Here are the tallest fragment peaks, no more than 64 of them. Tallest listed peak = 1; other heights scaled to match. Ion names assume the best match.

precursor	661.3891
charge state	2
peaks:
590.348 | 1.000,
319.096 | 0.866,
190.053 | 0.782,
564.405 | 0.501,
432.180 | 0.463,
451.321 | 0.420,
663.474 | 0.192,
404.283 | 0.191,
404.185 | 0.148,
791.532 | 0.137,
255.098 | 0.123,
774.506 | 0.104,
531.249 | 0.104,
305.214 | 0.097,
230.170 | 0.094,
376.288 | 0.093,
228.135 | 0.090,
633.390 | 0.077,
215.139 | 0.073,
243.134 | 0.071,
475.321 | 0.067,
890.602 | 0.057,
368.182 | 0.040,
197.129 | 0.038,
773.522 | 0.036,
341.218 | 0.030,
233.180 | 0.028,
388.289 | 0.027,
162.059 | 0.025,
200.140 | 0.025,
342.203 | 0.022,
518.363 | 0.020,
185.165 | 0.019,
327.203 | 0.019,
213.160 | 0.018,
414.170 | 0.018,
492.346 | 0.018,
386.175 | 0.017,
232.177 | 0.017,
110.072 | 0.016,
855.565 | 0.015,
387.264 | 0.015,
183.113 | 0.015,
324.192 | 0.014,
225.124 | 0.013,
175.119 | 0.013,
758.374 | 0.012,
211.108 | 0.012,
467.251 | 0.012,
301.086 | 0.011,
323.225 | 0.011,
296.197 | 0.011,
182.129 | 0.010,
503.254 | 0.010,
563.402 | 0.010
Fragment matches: y1+ +K(tmtpro) at 451.32; y2+ +L at 564.41; y3+ +V at 663.47; y4+ +Q at 791.53; y5+ +V at 890.60; b1+ +(ac)-M(ox) at 190.05; b2+ +E at 319.10; b3+ +L at 432.18; b4+ +V at 531.25; b6+ +QV at 758.37; y4-H2O+ at 773.52; y4-NH3+ at 774.51; b2-CH4SO+ at 255.10; b2-H2O+ at 301.09; b3-CH4SO+ at 368.18; b3-H2O+ at 414.17; b4-CH4SO+ at 467.25; a1+ at 162.06; a3+ at 404.19; a4+ at 503.25; internal-LV-CO at 185.17; internal-VQ-CO at 200.14; internal-LV at 213.16; internal-EL-CO at 215.14; internal-EL-H2O at 225.12; internal-VQ at 228.14; internal-EL at 243.13; internal-ELV-H2O at 324.19; internal-VQV at 327.20; internal-LVQ at 341.22; internal-ELV at 342.20; whole tag at 305.21
Call: (ac)-M(ox)ELVQVLK(tmtpro)
Confidence in the match: 99%
PTMs: acetylation on the N-terminus, oxidation on M1 and a TMTpro tag on K8; Elemental formula: C53[13C]7H105N11[15N]2O17S; Theoretical neutral mass: 1320.7648 Da; Precursor mass error: -0.8 ppm; Matched intensity: 72%; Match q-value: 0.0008; Taxon: Homo sapiens; Neutral mass: 1320.764 Da; Order not shown by the fragments: none

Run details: The biological material was derived from Homo sapiens. Digested with trypsin. Tandem mass spectra were obtained on Q Exactive HF-X. The software merged each recognised isotope cluster into one peak at charge 1.